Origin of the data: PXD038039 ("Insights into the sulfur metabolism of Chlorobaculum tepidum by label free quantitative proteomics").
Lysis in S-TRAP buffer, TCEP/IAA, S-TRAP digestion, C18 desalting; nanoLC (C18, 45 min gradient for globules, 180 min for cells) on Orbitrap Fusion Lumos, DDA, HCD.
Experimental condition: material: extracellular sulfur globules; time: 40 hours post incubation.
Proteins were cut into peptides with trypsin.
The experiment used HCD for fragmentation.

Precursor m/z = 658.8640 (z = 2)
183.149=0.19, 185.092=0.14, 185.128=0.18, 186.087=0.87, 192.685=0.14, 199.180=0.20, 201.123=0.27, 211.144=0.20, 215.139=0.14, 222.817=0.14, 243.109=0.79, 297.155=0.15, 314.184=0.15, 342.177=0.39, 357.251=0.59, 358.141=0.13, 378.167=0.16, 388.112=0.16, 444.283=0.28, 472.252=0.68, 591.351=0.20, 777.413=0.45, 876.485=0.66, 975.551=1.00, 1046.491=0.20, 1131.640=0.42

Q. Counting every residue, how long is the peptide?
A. 13 residues in total.

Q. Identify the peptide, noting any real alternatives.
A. NAGVVVADFSPLK
Certainty: very high
Close rivals: none found

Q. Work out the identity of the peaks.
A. 183.149 (int PL-CO); 185.092 (int SP); 186.087 (b2); 211.144 (int PL); 243.109 (b3); 314.184 (a4); 342.177 (b4); 357.251 (y3); 444.283 (y4); 591.351 (y5); 777.413 (y7); 876.485 (y8); 975.551 (y9); 1131.640 (y11)

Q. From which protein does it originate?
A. Deoxyribodipyrimidine photo-lyase (phr, Q8KF21), residues 113 to 125.

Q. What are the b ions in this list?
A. b2, b3 and b4.

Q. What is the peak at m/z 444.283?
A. At m/z 444.283: y4, corresponding to the last 4 residues (SPLK), charge 1+.